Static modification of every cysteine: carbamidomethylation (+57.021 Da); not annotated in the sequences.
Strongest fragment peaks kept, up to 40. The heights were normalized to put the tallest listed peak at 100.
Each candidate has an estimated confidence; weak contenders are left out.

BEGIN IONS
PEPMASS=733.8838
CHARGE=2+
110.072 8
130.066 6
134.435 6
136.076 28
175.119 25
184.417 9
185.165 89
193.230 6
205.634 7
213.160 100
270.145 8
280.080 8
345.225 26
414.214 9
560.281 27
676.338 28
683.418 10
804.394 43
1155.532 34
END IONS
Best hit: IVVSTYQSASGAGAR
Reliability: fairly high
Modified residues: none
Formula: C62H103N19O22
Calculated monoisotopic mass: 1465.7525 Da
Share of listed intensity explained: 75%
Bond coverage: 5 of 14
From protein: Aspartate-semialdehyde dehydrogenase (asd, Q31M41)
Location: 160-174
Protein's organism: Synechococcus elongatus
Observed mass: 1465.753 Da
Order not fixed by the main ion series: I1-V2, S4-Y6, S8-A14
Peak annotations: imm. Y 136.076, y1 175.119, a2 185.165, b2 213.160, y5-NH3 414.214, y8 676.338, y9 804.394, y12 1155.532

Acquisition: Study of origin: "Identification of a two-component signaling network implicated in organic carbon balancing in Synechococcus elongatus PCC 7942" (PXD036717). The sample originates from Synechococcus elongatus PCC 7942 = FACHB-805. Experimental condition: strain: PCC 7942; material: cells; genotype: sucrose export strain (CscB-SPS); extract: streptavidin-enriched biotinylated proteins; comparison: ManS-APEX2 bait versus parent strain without fusion. The protein sample was treated with trypsin for digestion. Instrument = Q Exactive. Fragment m/z values are singly charged equivalents where a charge could be assigned, and as recorded otherwise.